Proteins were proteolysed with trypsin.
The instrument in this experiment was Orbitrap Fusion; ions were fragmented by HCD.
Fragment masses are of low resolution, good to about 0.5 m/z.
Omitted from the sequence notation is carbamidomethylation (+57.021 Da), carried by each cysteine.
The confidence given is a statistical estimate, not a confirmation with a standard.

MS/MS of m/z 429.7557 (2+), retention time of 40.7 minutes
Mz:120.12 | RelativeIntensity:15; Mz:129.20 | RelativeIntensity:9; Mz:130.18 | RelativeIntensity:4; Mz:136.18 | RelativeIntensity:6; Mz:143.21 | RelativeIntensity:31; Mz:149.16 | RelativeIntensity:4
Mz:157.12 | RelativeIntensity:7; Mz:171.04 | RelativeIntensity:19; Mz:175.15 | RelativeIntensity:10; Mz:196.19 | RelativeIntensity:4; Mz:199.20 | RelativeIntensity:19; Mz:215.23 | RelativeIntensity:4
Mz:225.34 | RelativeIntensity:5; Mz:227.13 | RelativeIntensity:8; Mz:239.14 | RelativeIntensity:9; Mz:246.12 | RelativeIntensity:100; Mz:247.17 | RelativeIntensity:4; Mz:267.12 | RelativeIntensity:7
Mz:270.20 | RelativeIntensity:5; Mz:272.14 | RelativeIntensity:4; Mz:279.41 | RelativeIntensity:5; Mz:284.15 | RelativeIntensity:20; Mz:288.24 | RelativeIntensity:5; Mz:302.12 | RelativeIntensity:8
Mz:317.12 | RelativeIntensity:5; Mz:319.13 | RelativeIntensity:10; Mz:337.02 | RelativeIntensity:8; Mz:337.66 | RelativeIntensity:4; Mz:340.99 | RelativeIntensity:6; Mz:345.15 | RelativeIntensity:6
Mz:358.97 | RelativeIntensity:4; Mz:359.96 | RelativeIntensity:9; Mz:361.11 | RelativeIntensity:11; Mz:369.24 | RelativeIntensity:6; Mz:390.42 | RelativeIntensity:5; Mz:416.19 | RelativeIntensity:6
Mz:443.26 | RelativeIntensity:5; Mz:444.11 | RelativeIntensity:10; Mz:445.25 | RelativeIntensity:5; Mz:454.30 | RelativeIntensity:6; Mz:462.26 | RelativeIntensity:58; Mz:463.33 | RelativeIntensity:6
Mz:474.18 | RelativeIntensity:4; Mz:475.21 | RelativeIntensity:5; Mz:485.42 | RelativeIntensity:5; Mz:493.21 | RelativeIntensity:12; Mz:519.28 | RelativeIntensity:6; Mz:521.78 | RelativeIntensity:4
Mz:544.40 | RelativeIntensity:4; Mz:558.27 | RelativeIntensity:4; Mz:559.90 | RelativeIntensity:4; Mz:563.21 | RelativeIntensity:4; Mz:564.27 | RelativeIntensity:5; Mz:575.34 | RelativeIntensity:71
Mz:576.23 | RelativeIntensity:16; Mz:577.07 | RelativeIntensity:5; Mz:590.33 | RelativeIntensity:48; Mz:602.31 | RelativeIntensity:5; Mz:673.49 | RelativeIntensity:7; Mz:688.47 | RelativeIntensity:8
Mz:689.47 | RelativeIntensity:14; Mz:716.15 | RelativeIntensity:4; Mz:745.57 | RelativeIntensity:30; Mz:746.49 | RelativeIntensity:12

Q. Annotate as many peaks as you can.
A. {"a2": 143.21, "y1-H2O": 157.12, "b2": 171.04, "y1": 175.15, "y2": 246.12, "b3": 284.15, "y3": 361.11, "y4": 462.26, "y4 iso1": 463.33, "y5-NH3": 558.27, "y5": 575.34, "y5 iso1": 576.23, "y6": 688.47, "y7": 745.57, "y7 iso1": 746.49}

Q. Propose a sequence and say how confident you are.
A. LGIITDAR (prob. 99%)

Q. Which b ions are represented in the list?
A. b2 and b3.

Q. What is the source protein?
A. Phenylalanine--tRNA ligase beta subunit (pheT, A0AAX3WMI9), residues 354 to 361; number of other genes with the same peptide: 1.